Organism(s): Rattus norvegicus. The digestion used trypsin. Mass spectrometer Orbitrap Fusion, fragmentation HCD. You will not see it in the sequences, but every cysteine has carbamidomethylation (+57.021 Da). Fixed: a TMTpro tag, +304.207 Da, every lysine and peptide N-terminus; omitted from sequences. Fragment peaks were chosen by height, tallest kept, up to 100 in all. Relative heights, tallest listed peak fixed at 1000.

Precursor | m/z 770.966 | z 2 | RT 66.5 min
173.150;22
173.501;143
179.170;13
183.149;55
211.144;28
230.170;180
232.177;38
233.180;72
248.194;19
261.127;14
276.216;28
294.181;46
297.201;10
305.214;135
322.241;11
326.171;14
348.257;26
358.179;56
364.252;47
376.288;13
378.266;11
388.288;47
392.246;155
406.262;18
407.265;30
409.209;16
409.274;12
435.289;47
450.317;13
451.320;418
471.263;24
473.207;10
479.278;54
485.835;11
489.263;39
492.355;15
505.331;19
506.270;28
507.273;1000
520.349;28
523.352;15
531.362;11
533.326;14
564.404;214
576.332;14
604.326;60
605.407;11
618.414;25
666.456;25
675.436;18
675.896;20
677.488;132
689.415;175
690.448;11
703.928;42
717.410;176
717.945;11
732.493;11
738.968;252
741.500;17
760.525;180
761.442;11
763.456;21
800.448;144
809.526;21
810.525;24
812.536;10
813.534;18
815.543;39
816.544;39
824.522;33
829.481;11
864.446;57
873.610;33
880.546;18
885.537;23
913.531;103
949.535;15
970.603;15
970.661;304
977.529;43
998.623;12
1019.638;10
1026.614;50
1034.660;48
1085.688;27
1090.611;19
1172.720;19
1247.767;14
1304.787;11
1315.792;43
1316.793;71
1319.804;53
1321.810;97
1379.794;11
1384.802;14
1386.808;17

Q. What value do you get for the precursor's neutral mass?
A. 1539.917 Da, obtained as 2 × (m/z − 1.00728).

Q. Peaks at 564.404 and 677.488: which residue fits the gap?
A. The residue mass of leucine or isoleucine (L/I) is 113.084, which matches the gap of 113.084.

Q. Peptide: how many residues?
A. 8 residues long.

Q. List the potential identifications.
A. SDPIM[+15.9949]LLK - 99%

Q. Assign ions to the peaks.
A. {"y1": 451.320, "y2": 564.404, "y3": 677.488, "y4": 824.522, "y6": 1034.660, "b1": 392.246, "b2": 507.273, "b3": 604.326, "b4": 717.410, "b5": 864.446, "b6": 977.529, "b7": 1090.611, "y4-64": 760.525, "y5-64": 873.610, "y6-64": 970.661, "y7-64": 1085.688, "b2-18": 489.263, "b5-64": 800.448, "b6-64": 913.531, "b7-64": 1026.614, "a1": 364.252, "a2": 479.278, "a3": 576.332, "a4": 689.415, "a6": 949.535, "prec-64(2+)": 738.968, "internal PI-28": 183.149, "internal PI": 211.144, "internal IM[+15.9949]": 261.127, "internal DPI": 326.171, "internal PIM[+15.9949]": 358.179, "internal PIM[+15.9949]L": 471.263, "internal DPIM[+15.9949]": 473.207, "whole tag": 305.214}

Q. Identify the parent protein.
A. Pyruvate dehydrogenase E1 component subunit alpha, somatic form, mitochondrial (Pdha1, P26284), residues 314 to 321 (shared; other genes: 1).

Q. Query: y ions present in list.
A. y1, y2, y3, y4 and y6.

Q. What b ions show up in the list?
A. b1, b2, b3, b4, b5, b6 and b7.